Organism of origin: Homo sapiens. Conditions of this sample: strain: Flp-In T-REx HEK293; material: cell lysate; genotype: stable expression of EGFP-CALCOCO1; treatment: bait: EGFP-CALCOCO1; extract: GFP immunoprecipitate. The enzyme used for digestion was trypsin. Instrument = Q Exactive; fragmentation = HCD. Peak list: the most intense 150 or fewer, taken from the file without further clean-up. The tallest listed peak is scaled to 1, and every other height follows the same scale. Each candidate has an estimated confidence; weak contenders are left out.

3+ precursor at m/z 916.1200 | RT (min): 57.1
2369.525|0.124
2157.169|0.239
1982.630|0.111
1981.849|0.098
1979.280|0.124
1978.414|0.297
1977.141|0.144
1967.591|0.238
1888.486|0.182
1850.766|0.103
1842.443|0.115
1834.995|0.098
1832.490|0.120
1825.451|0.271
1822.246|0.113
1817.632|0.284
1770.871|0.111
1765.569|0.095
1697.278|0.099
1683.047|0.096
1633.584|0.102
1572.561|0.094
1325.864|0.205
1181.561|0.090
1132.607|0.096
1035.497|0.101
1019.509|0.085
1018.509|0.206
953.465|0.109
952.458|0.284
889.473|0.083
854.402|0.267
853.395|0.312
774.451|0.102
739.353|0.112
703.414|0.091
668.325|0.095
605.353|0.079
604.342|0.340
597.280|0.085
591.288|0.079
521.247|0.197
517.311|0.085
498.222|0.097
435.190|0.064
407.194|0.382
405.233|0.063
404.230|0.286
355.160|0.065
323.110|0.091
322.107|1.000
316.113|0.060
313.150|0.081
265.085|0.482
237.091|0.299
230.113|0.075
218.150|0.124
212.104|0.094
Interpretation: C(triox)LGIPNTAHFANVTQIEDAVSLWAK
Probability: 0.40
Runners-up: -
Observed mass: 2745.338 Da
Annotated peaks:
mz,ion
218.150,y2 +AK
404.230,y3 +W
517.311,y4 +L
604.342,y5 +S
703.414,y6 +V
774.451,y7 +A
889.473,y8 +D
1018.509,y9 +E
265.085,b2 +C(triox)L
322.107,b3 +G
435.190,b4 +I
237.091,a2
407.194,a4
313.150,int PNT
316.113,int EDA
521.247,int PNTAH
323.110,b3 isotope
405.233,y3 isotope
1019.509,y9 isotope